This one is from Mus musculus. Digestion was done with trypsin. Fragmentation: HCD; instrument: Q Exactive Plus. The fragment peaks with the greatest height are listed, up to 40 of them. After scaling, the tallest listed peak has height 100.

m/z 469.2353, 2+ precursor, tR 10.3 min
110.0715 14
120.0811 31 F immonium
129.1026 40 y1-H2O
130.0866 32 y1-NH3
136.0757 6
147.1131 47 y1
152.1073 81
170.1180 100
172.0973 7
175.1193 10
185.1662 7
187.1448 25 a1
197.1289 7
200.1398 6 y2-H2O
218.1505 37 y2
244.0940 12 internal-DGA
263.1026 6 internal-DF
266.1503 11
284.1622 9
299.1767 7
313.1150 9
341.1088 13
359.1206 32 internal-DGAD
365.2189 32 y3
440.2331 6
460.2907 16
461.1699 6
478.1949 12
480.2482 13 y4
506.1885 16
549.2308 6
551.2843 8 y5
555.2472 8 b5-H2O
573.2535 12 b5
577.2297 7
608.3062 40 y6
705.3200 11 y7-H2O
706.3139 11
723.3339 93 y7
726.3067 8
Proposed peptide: K[hydroxyisobutyryl]DGADFAK - 90%
Precursor mass error: +0.8 ppm | Cleavages seen: 7 of 7 | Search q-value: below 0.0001 | Observed mass: 936.456 Da | Order taken from the database: none